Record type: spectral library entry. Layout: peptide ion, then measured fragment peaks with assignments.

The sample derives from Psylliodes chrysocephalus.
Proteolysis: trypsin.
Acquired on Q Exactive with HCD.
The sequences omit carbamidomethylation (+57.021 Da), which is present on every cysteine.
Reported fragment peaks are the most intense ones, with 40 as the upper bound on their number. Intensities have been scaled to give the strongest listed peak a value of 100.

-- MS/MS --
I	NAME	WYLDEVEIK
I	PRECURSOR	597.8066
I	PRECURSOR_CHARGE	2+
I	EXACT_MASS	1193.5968
84.081; 5 imm. K-NH3
86.097; 27 imm. L/I
120.081; 7
129.102; 12 y1-H2O
130.065; 20
130.087; 9 y1-NH3
132.081; 20
136.076; 10 imm. Y
147.113; 19 y1
156.081; 9
159.092; 100 imm. W
170.060; 47
183.149; 7
187.087; 10
199.180; 5
229.119; 9 LD internal
245.077; 6 DE internal
248.108; 6
250.122; 19
260.106; 9
260.197; 28 y2
277.132; 10
305.127; 58
322.155; 90 a2
333.123; 19
344.145; 8 DEV internal
350.150; 23 b2
358.161; 14 LDE internal
371.228; 13 y3-H2O
389.240; 14 y3
473.187; 10 DEVE internal
488.309; 11 y4
561.230; 6
575.289; 5
586.272; 13
617.353; 13 y5
732.377; 29 y6
756.466; 5
845.462; 61 y7
1008.523; 26 y8
Est. probability: 0.99

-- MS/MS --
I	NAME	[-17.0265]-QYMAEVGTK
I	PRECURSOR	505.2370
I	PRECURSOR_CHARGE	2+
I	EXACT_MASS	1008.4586
70.066; 8
72.081; 15 imm. V
84.081; 8 imm. K-NH3
86.097; 67
102.055; 12 imm. E
104.053; 100 imm. M
120.081; 17
129.102; 16 y1-H2O
130.086; 6 y1-NH3
132.102; 10
136.076; 15 imm. Y
147.113; 19 y1
159.091; 6
175.090; 9 MA-CO internal
175.119; 7
201.087; 14 AE internal
203.085; 7 MA internal
221.128; 6
247.107; 36 a2
248.159; 8 y2
261.156; 8
262.118; 8
275.102; 5 b2
305.181; 40 y3
332.127; 6 MAE internal
344.185; 5
368.188; 6 y7^2+
390.187; 6
404.250; 36 y4
406.143; 38 b3
431.260; 13
477.182; 6 b4
482.234; 9
515.281; 7 y5-H2O
525.304; 6
533.293; 32 y5
595.319; 6
604.330; 68 y6
735.367; 16 y7
779.363; 8
Est. probability: 0.99

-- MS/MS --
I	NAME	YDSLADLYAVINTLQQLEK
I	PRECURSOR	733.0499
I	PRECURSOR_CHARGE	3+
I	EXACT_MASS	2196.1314
183.113; 12 SL-H2O internal
187.144; 19 TL-CO internal
200.139; 29 IN-CO internal
201.124; 13 SL internal
215.139; 34 TL internal
228.134; 36 IN internal
233.092; 13
246.145; 24
251.102; 25 a2
258.146; 14 y2-H2O
276.158; 19 y2
279.097; 43 b2
300.155; 13 LAD internal
305.118; 17
347.193; 12
348.119; 18 b3-H2O
359.175; 14
366.130; 25 b3
463.220; 17 ADLY internal
471.219; 14
500.279; 20 y4-NH3
517.299; 22 y4
628.332; 19 y5-NH3
645.354; 42 y5
665.278; 12 b6
758.445; 40 y6
760.354; 12 b7-H2O
778.364; 26 b7
859.493; 46 y7
860.486; 12
941.428; 17 b8
955.508; 14
956.507; 24 y8-NH3
973.533; 100 y8
989.497; 12
1012.463; 25 b9
1068.593; 12 y9-H2O
1069.587; 25 y9-NH3
1086.618; 51 y9
1185.671; 16 y10
Est. probability: 0.99